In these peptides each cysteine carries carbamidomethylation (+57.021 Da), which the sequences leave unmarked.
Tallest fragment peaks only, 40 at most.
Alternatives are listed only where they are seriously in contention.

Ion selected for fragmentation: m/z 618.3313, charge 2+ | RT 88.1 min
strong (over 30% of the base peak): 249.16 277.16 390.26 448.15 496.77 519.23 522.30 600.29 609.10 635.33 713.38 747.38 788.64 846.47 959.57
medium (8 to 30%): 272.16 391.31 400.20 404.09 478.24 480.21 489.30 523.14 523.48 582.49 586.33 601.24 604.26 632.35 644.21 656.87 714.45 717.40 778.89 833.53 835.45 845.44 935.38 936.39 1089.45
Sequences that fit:
  LYLVDLAGSER (very strong, 99%)
Mods: none
Formula: C55H90N14O18
Calculated mass: 1234.6558 Da
Mass error: -6.2 ppm
Intensity explained: 51%
Cleavages seen: 7 of 10
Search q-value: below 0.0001
Order not shown by the fragments: L1-Y2, S9-R11
Marked peaks:
a2: 249.16
b2: 277.16
b3: 390.26
y4: 448.15
y9++: 480.21
b4: 489.30
y5: 519.23
b5-H2O: 586.33
b5: 604.26
precursor-H2O++: 609.10
y6: 632.35
b6: 717.40
y7: 747.38
b8: 845.44
y8: 846.47
y9: 959.57

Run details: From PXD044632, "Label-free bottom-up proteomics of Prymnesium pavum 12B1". Species sampled: Prymnesium parvum. Recorded for this sample: strain: 12B1; material: lyophilized cell pellet; extract: tryptic peptides (urea/SDS lysate). Enzyme used for proteolysis: trypsin. The mass spectrometer used was Orbitrap Fusion, with CID as the fragmentation method. Expect fragment mass errors of up to 0.5 m/z.